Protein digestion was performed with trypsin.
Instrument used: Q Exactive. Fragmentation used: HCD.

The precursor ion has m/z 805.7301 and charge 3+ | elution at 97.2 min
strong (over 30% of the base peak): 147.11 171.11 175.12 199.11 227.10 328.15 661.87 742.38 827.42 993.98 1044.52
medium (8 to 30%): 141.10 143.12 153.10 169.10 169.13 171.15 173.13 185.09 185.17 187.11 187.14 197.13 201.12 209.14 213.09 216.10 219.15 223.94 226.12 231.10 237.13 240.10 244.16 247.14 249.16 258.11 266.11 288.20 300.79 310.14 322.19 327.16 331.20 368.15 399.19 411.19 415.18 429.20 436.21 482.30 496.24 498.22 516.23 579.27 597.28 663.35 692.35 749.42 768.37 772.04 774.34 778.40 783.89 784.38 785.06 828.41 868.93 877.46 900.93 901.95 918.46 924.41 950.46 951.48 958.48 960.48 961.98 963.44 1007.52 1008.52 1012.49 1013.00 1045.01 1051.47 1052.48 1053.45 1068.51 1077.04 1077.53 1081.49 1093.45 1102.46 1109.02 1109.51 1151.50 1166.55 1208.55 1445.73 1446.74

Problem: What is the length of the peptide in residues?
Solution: 21 residues.

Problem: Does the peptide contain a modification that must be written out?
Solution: Yes: oxidation on M7 and carbamidomethylation on C16.

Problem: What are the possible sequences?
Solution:
* TPETSVM(ox)SEDPISNLC(cam)RPPLR	secure

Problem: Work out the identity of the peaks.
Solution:
  661.87 y11 2+
  199.11 b2
  328.15 b3
  175.12 y1
  171.11 a2
  827.42 y14 2+
  1044.52 y18 2+
  993.98 y17 2+
  900.93 y15 2+
  310.14 b3-H2O
  784.38 parent-CH4SO 3+
  429.20 b4
  482.30 y4
  516.23 b5
  961.98 y17-CH4SO 2+
  772.04 y20 3+
  597.28 b6-H2O
  498.22 b5-H2O
  783.89 y13 2+
  950.46 y16 2+
  1093.45 b10
  1109.02 y19 2+
  1008.52 y8-NH3
  411.19 b4-H2O
  415.18 int. PETS
  288.20 y2